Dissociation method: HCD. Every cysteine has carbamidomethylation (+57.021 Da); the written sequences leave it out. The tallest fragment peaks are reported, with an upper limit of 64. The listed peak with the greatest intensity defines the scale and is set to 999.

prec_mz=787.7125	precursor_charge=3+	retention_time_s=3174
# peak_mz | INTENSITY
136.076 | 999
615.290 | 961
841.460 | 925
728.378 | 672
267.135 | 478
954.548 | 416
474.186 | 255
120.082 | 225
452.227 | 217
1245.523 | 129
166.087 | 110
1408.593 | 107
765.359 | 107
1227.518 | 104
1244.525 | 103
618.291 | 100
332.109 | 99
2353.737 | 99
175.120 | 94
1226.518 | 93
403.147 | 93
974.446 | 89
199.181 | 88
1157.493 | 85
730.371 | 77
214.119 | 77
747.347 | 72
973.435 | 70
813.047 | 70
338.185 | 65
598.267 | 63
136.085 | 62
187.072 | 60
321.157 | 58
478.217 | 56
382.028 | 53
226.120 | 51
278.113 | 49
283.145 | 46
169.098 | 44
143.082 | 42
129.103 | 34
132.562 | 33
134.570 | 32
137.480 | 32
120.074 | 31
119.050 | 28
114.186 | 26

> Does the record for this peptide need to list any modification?
Modifications to report: none.

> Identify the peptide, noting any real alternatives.
PATYGQFYGGDSYIILYNYR [firm]

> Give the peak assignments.
- 136.076: immonium Y
- 615.290: y4
- 841.460: y6
- 728.378: y5
- 954.548: y7
- 120.082: immonium F
- 452.227: y3
- 1245.523: b12 13C
- 765.359: b7
- 1227.518: b12-H2O 13C
- 1244.525: b12
- 618.291: b6
- 175.120: y1
- 1226.518: b12-H2O
- 1157.493: b11
- 747.347: b7-H2O
- 338.185: y2
- 598.267: y4-NH3
- 321.157: y2-NH3
- 278.113: int(YN)
- 169.098: b2